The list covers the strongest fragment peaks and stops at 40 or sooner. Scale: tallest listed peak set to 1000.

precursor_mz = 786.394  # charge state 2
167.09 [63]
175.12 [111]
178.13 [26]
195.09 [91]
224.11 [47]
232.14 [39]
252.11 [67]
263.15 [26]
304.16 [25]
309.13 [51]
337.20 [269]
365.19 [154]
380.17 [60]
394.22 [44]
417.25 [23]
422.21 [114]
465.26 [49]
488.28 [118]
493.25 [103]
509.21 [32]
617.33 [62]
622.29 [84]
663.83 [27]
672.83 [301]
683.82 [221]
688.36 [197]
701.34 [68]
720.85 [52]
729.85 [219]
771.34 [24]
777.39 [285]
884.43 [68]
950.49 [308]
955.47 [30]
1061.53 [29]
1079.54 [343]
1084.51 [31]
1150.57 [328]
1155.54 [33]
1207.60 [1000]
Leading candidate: unknown

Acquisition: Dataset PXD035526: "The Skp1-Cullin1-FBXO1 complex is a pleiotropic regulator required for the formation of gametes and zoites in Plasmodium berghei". The sample was sourced from Plasmodium berghei anka. The study examines the role of the SKP1/Cullin1/FBXO1 E3 ubiquitin ligase complex across Plasmodium berghei development. These runs are anti-HA co-immunoprecipitations of HA-tagged complex components (for example RBX1, SKP1, FBXO1, FBXL2, CDPK1) from purified gametocytes or ookinetes, compared with untagged wild-type controls, to identify interacting proteins. Formaldehyde-fixed parasites lysed in RIPA, anti-HA magnetic bead immunoprecipitation, on-bead urea reduction/alkylation and trypsin digestion, C18 desalting; nanoLC-ESI-MS/MS DDA on Q Exactive Plus or Orbitrap Fusion Lumos, 90 min C18 gradient. Experimental condition: strain: ANKA; extract: anti-HA co-immunoprecipitation.